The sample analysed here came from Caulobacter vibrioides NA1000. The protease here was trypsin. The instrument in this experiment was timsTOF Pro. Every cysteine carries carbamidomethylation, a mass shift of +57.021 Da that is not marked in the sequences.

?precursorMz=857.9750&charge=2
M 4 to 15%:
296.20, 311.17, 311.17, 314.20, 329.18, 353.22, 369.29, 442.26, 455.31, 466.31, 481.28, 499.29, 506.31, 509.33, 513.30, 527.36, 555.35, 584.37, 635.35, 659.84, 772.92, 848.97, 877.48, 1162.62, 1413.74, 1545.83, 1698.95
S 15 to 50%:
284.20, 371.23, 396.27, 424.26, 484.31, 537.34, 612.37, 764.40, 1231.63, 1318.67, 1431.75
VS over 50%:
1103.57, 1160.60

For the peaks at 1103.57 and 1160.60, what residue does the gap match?
The spacing of 57.03 matches glycine (G), whose residue mass is 57.02.

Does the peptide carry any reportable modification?
Negative.

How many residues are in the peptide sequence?
16 amino acid residues.

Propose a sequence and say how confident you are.
AVLLSAGPEIEEFAIR [very high, 99%]

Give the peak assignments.
- b3, 284.20
- int(LSAG), 329.18
- b5-H2O, 466.31
- b5, 484.31
- y4, 506.31
- a6, 527.36
- b6-H2O, 537.34
- b6, 555.35
- a7, 584.37
- b7, 612.37
- y5, 635.35
- y12(2+), 659.84
- y6, 764.40
- y14(2+), 772.92
- p-H2O(2+), 848.97
- y7, 877.48
- y9, 1103.57
- y10, 1160.60
- y11, 1231.63
- y12, 1318.67
- y13-H2O, 1413.74
- y13, 1431.75